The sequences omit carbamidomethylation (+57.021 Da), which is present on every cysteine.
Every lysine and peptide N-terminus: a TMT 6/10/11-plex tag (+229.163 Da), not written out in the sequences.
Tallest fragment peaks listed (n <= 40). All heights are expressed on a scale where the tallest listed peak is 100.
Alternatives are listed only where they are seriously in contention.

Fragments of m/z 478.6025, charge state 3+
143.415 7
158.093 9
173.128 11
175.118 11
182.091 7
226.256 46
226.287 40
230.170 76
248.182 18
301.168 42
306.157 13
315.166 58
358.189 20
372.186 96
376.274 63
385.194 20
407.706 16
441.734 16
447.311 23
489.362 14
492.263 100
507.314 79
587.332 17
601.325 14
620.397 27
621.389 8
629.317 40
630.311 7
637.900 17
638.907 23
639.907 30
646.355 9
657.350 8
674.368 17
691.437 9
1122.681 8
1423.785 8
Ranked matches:
  FDHNAIMK, 99%
Modified residues: only the fixed ones
Formula: C59[13C]8H106N14[15N]2O16S
Monoisotopic mass: 1432.7903 Da
Error: -3.2 ppm
Explained intensity: 58%
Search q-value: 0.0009
Source protein: m7GpppN-mRNA hydrolase (DCP2, Q8IU60)
Species: Homo sapiens
Measured neutral mass: 1432.786 Da
Residues whose order the peaks leave open: F1-D2
Peak assignments: 376.274 (y1 +K); 507.314 (y2 +M); 620.397 (y3 +I); 691.437 (y4 +A); 492.263 (b2 +FD); 629.317 (b3 +H); 315.166 (b3²⁺); 372.186 (b4²⁺ +N); 407.706 (b5²⁺ +A); 306.157 (b3-H2O²⁺); 601.325 (a3); 230.170 (whole tag)

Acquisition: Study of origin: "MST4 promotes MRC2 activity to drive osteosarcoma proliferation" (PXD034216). Organism(s): Homo sapiens. Experimental condition: strain: SaOS-2; material: osteosarcoma cells; tmt mix: MST4 overexpression and empty vector control, three replicates each. Proteins were subjected to digestion with trypsin. MS instrument: Orbitrap Fusion | fragmentation: HCD.